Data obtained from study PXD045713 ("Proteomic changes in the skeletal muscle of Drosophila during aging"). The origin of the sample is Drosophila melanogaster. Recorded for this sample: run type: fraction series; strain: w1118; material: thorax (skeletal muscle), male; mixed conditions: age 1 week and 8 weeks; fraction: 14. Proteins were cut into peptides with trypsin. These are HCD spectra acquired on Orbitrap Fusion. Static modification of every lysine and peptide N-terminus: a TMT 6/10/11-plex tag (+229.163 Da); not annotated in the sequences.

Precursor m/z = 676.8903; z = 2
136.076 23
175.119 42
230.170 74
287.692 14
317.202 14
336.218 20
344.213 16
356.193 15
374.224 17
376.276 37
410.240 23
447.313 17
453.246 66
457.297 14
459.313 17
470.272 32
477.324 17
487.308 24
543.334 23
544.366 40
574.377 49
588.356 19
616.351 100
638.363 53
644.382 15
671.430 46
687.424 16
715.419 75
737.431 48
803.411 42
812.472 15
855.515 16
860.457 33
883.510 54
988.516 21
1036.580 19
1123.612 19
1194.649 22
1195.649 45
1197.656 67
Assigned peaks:
175.119	y1 +R
470.272	y4 +PPT
638.363	y6 +PA
737.431	y7 +V
1036.580	y10 +GLE
317.202	b1 +S
374.224	b2 +G
487.308	b3 +L
616.351	b4 +E
715.419	b5 +V
812.472	b6 +P
883.510	b7 +A
356.193	y3-NH3
453.246	y4-NH3
459.313	a3
588.356	a4
687.424	a5
855.515	a7
230.170	intact tag
Peptide call: SGLEVPAPPTR
Est. probability: 0.99
Next best: none
Elemental formula: C57[13C]4H102N15[15N]O18 | Monoisotopic mass: 1351.7663 Da | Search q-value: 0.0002 | Measured neutral mass: 1351.766 Da